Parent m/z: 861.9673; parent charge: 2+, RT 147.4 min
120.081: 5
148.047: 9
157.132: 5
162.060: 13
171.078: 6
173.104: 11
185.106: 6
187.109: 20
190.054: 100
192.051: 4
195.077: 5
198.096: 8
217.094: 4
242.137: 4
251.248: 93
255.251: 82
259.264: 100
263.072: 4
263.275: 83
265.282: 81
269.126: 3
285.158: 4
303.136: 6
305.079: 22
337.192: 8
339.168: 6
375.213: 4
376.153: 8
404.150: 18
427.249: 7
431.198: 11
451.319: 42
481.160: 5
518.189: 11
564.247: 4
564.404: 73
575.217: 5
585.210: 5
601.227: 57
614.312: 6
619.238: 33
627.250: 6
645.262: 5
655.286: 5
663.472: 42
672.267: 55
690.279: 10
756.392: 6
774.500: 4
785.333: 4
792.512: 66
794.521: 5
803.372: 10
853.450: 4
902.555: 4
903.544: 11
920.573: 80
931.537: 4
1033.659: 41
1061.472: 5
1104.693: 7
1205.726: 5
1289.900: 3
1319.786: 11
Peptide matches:
1. (+42.01)-M(+15.99)DVNTALQEVLK(+304.21): 0.99
Mods: acetylation on the N-terminus, oxidation on M1 and a TMTpro tag on K12 | Chemical formula: C68[13C]7H128N16[15N]2O25S | Mass error: +0.4 ppm | Intensity explained: 53% | Bond coverage: 11 of 11 | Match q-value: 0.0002 | Measured neutral mass: 1721.920 Da
Assignments: 451.319 is y1 | 564.404 is y2 | 663.472 is y3 | 792.512 is y4 | 920.573 is y5 | 1033.659 is y6 | 1104.693 is y7 | 1205.726 is y8 | 1319.786 is y9 | 190.054 is b1 | 305.079 is b2 | 404.150 is b3 | 518.189 is b4 | 619.238 is b5 | 690.279 is b6 | 803.372 is b7 | 774.500 is y4-H2O | 902.555 is y5-H2O | 903.544 is y5-NH3 | 601.227 is b5-H2O | 672.267 is b6-H2O | 162.060 is a1 | 376.153 is a3 | 853.450 is prec-NH3^2

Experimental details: The sample was taken from Cricetulus griseus. Experimental condition: run type: fraction series; strain: CHO-K1 GS; material: cells; extract: tryptic peptides, high pH reversed-phase fraction; fraction: fraction 2. The protease used was trypsin. The measurements were made on timsTOF Pro.